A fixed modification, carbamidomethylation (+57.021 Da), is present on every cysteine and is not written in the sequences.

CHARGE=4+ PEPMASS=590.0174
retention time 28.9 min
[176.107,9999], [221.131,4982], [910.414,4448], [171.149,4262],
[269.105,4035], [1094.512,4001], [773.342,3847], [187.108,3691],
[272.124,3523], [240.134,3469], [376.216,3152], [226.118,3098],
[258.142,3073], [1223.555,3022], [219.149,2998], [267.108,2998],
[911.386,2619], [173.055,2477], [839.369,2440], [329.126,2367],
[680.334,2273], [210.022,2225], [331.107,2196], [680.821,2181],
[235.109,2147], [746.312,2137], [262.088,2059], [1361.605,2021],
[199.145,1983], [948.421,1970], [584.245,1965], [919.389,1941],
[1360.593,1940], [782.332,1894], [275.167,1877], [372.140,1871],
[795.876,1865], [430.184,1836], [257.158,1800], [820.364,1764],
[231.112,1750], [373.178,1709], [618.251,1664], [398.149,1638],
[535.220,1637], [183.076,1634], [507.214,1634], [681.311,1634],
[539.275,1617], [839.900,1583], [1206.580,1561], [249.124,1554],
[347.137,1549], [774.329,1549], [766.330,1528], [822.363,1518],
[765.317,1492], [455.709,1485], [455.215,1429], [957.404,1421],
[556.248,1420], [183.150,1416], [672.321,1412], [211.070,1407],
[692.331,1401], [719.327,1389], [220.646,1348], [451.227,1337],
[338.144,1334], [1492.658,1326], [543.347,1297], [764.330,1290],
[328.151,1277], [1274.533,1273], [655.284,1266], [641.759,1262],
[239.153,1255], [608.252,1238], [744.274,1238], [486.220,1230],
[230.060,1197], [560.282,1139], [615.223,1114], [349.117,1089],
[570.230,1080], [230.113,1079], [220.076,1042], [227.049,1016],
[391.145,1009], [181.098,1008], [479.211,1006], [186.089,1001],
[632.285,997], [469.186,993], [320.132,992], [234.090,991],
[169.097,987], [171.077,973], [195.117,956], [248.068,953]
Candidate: GDVFTCSVMHEALHN[Ammonia-loss]HYTQK (prob. 70%)
Assigned peaks: b2+ = 173.055; y5+++ = 226.118; y2-H2O+ = 257.158; y2-NH3+ = 258.142; b3+ = 272.124; y2+ = 275.167; y3+ = 376.216; y7++ = 455.709; y4+ = 539.275; y11++ = 680.821; y13++ = 795.876; y7+ = 910.414

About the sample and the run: Source organism: Mus musculus. The sample: material: cerebral cortex; genotype: 14-3-3θ S232D knock-in; sex: male; time: 3 months of age; extract: anti-14-3-3θ immunoprecipitation. The protein sample was treated with trypsin for digestion. Acquisition: HCD on LTQ Orbitrap Velos.